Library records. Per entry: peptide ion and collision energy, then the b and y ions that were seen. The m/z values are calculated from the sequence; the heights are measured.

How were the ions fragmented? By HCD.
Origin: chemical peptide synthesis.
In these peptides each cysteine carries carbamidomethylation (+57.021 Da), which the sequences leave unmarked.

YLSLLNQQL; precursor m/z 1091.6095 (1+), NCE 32
132.10 (6) "y1"
260.16 (41) "y2"
277.15 (71) "b2"
364.19 (100) "b3"
388.22 (19) "y3"
477.27 (56) "b4"
502.26 (19) "y4"
590.35 (27) "b5"
615.35 (11) "y5"
704.40 (20) "b6"
832.46 (31) "b7"
960.51 (9) "b8"

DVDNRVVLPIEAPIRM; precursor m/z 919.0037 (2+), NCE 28
516.30 (3) "y4"
587.33 (29) "y5"
600.27 (4) "b5"
754.44 (100) "y13^2"
798.41 (2) "b7"
811.96 (3) "y14^2"
829.46 (2) "y7"
844.48 (9) "b15^2"
861.49 (45) "y15^2"
911.49 (20) "b8"
926.51 (12) "y8"
1039.60 (4) "y9"
1138.67 (3) "y10"
1237.73 (4) "y11"
1250.67 (16) "b11"
1321.71 (3) "b12"

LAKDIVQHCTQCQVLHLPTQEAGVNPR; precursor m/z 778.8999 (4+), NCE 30
175.12 (11) "y1"
185.13 (5) "b2"
272.17 (10) "y2"
386.21 (5) "y3"
428.25 (12) "b4"
485.28 (3) "y4"
534.78 (14) "y10^2"
541.33 (3) "b5"
542.30 (18) "y5"
561.28 (3) "b14^3"
591.32 (3) "y11^2"
613.34 (21) "y6"
640.40 (3) "b6"
644.66 (3) "b16^3"
683.35 (3) "y18^3"
742.38 (16) "y7"
791.88 (14) "b13^2"
841.41 (13) "b14^2"
870.44 (11) "y8"
966.48 (13) "b16^2"
971.49 (13) "y9"
1068.54 (100) "y10"
1181.63 (13) "y11"
1318.69 (8) "y12"

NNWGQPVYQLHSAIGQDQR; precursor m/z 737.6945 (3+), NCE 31
175.12 (17) "y1"
229.09 (53) "b2"
303.18 (46) "y2"
415.17 (24) "b3"
418.20 (5) "y3"
472.19 (7) "b4"
506.25 (8) "y9^2"
546.26 (4) "y4"
603.28 (23) "y5"
708.35 (25) "y12^2"
716.37 (14) "y6"
757.89 (7) "y13^2"
787.41 (14) "y7"
806.42 (100) "y14^2"
874.44 (49) "y8"
898.96 (28) "y16^2"
992.00 (10) "y17^2"
1011.50 (45) "y9"
1124.58 (18) "y10"
1252.64 (9) "y11"
1415.70 (10) "y12"
1611.82 (4) "y14"